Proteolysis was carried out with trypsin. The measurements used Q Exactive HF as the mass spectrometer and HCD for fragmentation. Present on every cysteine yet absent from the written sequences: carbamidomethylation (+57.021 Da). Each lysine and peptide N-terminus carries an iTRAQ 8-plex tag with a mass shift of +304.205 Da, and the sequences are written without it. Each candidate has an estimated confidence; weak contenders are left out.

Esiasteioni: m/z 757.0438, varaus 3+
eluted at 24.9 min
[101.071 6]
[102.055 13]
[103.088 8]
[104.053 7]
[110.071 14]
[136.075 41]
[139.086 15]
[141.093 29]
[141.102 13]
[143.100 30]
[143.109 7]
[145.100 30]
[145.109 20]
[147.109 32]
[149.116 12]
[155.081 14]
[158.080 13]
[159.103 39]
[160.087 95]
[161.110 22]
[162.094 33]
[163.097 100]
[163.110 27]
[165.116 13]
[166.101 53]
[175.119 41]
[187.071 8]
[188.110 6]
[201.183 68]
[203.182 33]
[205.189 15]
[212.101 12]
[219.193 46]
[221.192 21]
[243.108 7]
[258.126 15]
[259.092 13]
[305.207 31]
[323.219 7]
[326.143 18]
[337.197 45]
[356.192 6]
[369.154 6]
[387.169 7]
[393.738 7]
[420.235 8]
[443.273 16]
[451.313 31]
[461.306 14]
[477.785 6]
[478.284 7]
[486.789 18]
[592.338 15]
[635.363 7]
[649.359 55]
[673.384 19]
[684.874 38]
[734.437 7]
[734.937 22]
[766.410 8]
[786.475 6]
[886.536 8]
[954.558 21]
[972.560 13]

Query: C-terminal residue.
Threonine, symbol T.

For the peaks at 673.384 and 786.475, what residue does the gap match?
The gap comes to 113.091. The residue that fits is leucine or isoleucine (L/I), residue mass 113.084.

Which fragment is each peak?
[(649.359, "b10^2+"), (337.197, "b3^2+"), (136.075, "imm Y"), (684.874, "b11^2+"), (305.207, "cleaved tag"), (954.558, "b6-18"), (673.384, "b3"), (326.143, "internal PGGN"), (486.789, "b6^2+"), (443.273, "b5^2+"), (592.338, "b9^2+"), (461.306, "b1"), (972.560, "b6"), (102.055, "y1-18"), (212.101, "internal PGG"), (766.410, "b12^2+"), (243.108, "internal GNA"), (104.053, "imm M"), (393.738, "b4^2+"), (478.284, "b6-17^2+"), (786.475, "b4"), (477.785, "b6-18^2+")]

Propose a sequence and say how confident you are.
RPDIVSPGGNAYGEEMTAT (confidence 0.99)

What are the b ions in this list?
b1, b3, b4, b5, b6, b9, b10, b11 and b12.